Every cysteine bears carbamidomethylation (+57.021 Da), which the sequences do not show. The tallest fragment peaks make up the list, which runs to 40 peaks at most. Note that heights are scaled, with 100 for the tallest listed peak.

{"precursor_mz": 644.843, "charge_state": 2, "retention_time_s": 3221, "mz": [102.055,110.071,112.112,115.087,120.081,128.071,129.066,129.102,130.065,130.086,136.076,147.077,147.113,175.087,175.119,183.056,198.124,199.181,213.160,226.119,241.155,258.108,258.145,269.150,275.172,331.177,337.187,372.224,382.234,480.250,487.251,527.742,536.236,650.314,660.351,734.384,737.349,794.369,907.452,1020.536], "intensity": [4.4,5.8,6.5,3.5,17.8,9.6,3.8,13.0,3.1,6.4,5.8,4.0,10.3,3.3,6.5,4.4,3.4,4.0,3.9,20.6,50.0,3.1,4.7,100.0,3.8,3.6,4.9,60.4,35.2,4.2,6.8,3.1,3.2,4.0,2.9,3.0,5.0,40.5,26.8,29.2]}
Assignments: 147.113 y1 +K, 275.172 y2 +Q, 372.224 y3 +P, 487.251 y4 +D, 650.314 y5 +Y, 737.349 y6 +S, 794.369 y7 +G, 907.452 y8 +L, 1020.536 y9 +L, 269.150 b2 +[Delta:H(2)C(2)]-IE, 382.234 b3 +L, 129.102 y1-H2O, 130.086 y1-NH3, 258.145 y2-NH3, 112.112 a1, 241.155 a2, 198.124 internal-PQ-CO, 226.119 internal-PQ, 102.055 imm E, 136.076 imm Y
Matches:
1. [Delta:H(2)C(2)]-IELLGSYDPQK: 85%
PTMs: an acetaldehyde adduct on the N-terminus | Calculated mass: 1287.6711 Da | Intensity explained: 82% | Bonds covered: 9 of 10 | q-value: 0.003 | Protein: Low molecular weight phosphotyrosine protein phosphatase (Acp1, Q9D358) | Location: 114-124 | Species: Mus musculus

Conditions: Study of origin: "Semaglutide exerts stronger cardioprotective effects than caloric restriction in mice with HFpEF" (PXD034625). Sample: Mus musculus. Conditions of this sample: material: blood plasma. Digestion of the proteins employed trypsin. The experiment used HCD for fragmentation.